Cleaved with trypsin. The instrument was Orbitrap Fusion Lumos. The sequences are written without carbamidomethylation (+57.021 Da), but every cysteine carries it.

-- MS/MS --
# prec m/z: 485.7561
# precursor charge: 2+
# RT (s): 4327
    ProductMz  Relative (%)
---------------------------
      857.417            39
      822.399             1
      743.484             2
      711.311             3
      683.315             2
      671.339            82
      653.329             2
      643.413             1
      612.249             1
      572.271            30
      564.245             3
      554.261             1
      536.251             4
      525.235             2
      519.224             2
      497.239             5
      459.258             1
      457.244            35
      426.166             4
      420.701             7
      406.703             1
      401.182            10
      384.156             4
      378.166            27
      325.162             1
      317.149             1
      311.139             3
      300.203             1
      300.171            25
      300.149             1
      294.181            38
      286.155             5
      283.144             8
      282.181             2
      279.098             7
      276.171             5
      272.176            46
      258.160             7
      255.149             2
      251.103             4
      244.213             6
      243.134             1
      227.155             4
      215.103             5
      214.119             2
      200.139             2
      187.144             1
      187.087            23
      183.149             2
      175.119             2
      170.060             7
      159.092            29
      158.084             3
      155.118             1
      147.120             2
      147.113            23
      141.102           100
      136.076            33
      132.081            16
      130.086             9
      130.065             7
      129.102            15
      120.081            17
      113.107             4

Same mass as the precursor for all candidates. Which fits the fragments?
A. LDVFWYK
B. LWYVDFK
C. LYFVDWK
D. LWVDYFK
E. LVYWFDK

Answer: D
The counts of b and y ions that match are 2 for A, 5 for B, 2 for C, 7 for D and 2 for E.

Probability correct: 99%
Ion assignments:
147.113 → y1 +K
294.181 → y2 +F
457.244 → y3 +Y
572.271 → y4 +D
671.339 → y5 +V
857.417 → y6 +W
300.171 → b2 +LW
129.102 → y1-H2O
130.086 → y1-NH3
276.171 → y2-H2O
554.261 → y4-H2O
653.329 → y5-H2O
420.701 → y6-NH3(2+)
272.176 → a2
215.103 → int(VD)
251.103 → int(DY-CO)
258.160 → int(WV-CO)
279.098 → int(DY)
283.144 → int(YF-CO)
286.155 → int(WV)
311.139 → int(YF)
378.166 → int(VDY)
401.182 → int(WVD)
426.166 → int(DYF)
525.235 → int(VDYF)
564.245 → int(WVDY)
120.081 → imm(F)
136.076 → imm(Y)
159.092 → imm(W)